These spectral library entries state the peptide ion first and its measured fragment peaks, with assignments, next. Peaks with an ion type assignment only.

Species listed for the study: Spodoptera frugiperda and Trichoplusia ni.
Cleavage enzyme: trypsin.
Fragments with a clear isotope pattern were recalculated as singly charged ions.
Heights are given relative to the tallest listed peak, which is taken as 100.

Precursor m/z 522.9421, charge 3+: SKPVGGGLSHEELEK
110.072 / 7 [imm H]; 129.102 / 100 [y1-H2O]; 130.086 / 8 [y1-NH3]; 147.113 / 9 [y1]; 157.097 / 1 [b3++]
198.123 / 5 [b2-H2O]; 199.108 / 2 [b2-NH3]; 216.134 / 10 [b2]; 254.150 / 3 [PVG internal]; 258.145 / 4 [y2-H2O]
276.155 / 3 [y2]; 285.156 / 1 [GGGL internal]; 389.240 / 2 [y3]; 483.180 / 1 [SHEE internal]; 518.283 / 2 [y4]
627.820 / 3 [y12++]; 647.325 / 4 [y5]; 784.382 / 6 [y6]; 871.416 / 9 [y7]; 984.503 / 1 [y8]
1041.522 / 3 [y9]; 1098.544 / 4 [y10]; 1137.554 / 3 [y11-H2O]; 1155.565 / 27 [y11]; 1236.621 / 1 [y12-H2O]
1254.634 / 3 [y12]; 1351.686 / 5 [y13]
Assignment confidence: 99%

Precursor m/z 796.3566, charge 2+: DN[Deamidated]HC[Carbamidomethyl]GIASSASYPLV
110.072 / 33 [imm H]; 136.076 / 76 [imm Y]; 213.160 / 17 [y2-H2O]; 231.170 / 23 [y2]; 310.213 / 9 [y3-H2O]
328.223 / 100 [y3]; 368.118 / 8 [b3]; 528.150 / 10 [b4]; 585.170 / 16 [b5]; 670.258 / 8 [a6]
698.256 / 35 [b6]; 769.290 / 29 [b7]; 838.315 / 12 [b8-H2O]; 856.325 / 11 [b8]; 925.351 / 9 [b9-H2O]
996.382 / 12 [b10-H2O]; 1014.393 / 10 [b10]; 1083.419 / 48 [b11-H2O]; 1101.425 / 14 [b11]; 1246.482 / 17 [b12-H2O]
1264.496 / 11 [b12]
Assignment confidence: 95%